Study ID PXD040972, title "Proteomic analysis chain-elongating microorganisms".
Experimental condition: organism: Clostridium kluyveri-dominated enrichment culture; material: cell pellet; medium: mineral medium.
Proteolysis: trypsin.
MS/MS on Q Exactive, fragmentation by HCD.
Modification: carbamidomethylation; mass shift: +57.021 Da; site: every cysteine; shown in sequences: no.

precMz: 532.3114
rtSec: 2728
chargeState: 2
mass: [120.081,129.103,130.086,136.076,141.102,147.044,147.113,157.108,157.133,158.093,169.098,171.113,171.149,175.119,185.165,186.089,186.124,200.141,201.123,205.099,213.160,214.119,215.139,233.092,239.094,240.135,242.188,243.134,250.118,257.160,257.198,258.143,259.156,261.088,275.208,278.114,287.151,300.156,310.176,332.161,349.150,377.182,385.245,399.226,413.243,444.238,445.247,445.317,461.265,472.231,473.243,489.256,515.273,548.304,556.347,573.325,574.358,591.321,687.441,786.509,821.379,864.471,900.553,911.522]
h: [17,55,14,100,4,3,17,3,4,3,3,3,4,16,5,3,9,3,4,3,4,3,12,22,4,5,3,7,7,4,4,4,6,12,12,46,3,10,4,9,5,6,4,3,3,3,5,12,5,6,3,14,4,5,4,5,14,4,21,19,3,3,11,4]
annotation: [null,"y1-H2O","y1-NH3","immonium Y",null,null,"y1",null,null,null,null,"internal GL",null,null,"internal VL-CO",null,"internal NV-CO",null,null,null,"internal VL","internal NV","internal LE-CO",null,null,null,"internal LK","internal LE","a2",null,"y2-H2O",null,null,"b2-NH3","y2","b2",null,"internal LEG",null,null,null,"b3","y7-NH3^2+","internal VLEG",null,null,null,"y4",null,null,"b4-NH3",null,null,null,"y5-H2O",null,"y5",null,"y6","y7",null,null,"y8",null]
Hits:
- YNVLEGLKK - very high, 99%
Modifications: none
Precursor error: +0.8 ppm
Matched intensity: 68%
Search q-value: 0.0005
Neutral mass: 1062.608 Da
Order not shown by the fragments: G6-L7